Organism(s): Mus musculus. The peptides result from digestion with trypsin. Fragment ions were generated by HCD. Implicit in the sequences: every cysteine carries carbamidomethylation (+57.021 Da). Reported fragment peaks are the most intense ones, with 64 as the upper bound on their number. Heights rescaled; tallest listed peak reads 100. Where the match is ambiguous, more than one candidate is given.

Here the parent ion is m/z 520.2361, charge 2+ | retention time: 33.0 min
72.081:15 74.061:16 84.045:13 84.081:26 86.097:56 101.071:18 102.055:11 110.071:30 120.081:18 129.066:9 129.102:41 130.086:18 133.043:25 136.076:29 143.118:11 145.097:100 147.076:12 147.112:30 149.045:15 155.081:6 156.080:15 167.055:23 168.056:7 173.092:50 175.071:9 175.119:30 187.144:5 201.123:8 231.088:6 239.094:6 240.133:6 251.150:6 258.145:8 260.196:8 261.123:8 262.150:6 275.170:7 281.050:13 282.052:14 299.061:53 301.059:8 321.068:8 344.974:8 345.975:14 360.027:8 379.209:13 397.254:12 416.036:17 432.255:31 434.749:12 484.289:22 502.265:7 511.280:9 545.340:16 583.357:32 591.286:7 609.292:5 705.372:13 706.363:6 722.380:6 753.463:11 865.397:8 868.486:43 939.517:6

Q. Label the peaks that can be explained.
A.
y1	175.119
y2	262.150
y4	432.255
y5	545.340
y6	705.372
y7	865.397
b2	175.071
a2	147.076
imm L/I	86.097
imm C(cam)	133.043

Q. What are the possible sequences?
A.
#1 SSCCLGLSR - very high
Another precursor seems to contribute: TADGIVSHLK, charge 2, m/z 520.79; its peaks: y1 147.112, b2 173.092, y2 260.196, y3 397.254, y4 484.289, y5 583.357, y7 753.463, y8 868.486